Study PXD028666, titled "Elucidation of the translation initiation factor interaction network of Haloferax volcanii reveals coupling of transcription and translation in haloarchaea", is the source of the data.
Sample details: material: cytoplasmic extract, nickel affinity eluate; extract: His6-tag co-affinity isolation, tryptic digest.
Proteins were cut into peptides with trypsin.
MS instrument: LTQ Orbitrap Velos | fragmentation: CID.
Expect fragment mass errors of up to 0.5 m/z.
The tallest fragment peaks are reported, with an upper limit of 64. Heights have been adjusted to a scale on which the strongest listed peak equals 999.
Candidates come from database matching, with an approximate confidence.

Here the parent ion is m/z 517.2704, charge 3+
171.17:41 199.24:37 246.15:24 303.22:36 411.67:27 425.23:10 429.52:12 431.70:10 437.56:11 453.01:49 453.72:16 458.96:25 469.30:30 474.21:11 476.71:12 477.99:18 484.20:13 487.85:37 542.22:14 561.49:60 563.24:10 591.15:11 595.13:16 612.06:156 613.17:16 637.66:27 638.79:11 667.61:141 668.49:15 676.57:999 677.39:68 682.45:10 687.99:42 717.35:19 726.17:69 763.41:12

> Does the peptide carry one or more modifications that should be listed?
No reportable modification.

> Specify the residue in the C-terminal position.
It is arginine (R).

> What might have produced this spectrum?
VVETLADRYQEAR (secure)

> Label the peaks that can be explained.
171.17 a2+; 199.24 b2+; 246.15 y2+; 411.67 y6++; 469.30 y7++; 561.49 y9++; 612.06 y10++; 667.61 y11-H2O++; 676.57 y11++; 726.17 y12++

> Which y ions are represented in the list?
y2, y6, y7, y9, y10, y11 and y12.

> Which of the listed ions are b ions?
b2.

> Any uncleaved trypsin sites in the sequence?
After R8; 1 in total.